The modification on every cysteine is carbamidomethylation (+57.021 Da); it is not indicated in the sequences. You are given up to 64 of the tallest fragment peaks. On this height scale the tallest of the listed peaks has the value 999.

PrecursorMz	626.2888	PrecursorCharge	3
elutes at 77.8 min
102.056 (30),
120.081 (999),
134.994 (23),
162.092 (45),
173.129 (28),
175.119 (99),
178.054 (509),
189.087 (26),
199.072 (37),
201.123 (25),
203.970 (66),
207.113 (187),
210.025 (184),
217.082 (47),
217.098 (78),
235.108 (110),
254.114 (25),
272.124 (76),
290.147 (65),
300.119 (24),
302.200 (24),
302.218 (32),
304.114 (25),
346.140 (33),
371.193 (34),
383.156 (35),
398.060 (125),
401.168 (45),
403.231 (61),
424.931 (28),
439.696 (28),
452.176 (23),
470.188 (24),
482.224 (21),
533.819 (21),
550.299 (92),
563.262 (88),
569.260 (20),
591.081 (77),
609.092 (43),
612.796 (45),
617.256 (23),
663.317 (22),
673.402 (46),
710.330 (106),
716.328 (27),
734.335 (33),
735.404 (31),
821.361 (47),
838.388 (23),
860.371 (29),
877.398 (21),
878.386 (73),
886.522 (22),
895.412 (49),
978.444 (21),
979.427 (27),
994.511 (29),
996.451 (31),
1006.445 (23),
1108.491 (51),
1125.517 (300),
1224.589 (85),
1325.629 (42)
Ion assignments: 175.119 = y1 +R, 290.147 = y2 +D, 403.231 = y3 +I, 550.299 = y4 +F, 710.330 = y5 +C, 838.388 = y6 +Q, 895.412 = y7 +G, 978.444 = y8 +T[-18.0106], 1125.517 = y9 +F, 563.262 = y9^2, 1224.589 = y10 +V, 612.796 = y10^2, 1325.629 = y11 +T, 663.317 = y11^2, 235.108 = b2 +FS, 821.361 = y6-NH3, 877.398 = y7-H2O, 878.386 = y7-NH3, 439.696 = y7-NH3^2, 1108.491 = y9-NH3, 217.098 = b2-H2O, 346.140 = b3-H2O, 734.335 = b7-H2O, 207.113 = a2, 173.129 = TV-CO internal, 189.087 = ST internal, 199.072 = SE-H2O internal, 201.123 = TV internal, 217.082 = SE internal, 304.114 = SES internal, 102.056 = imm. E, 120.081 = imm. F
Potential peptides:
  FSESTTVFT[-18.0106]GQCFIDR	more likely than not, 65%
  another sequence or form	less likely, 35%

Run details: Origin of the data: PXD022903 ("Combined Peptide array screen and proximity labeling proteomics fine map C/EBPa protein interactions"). Organism(s): Homo sapiens. Sample conditions: strain: NB4; material: cells; extract: neutravidin pulldown of biotinylated proteins; method: BioID, label-free DDA, Q Exactive HF-X. The proteins were cleaved with trypsin. MS/MS fragmentation: HCD.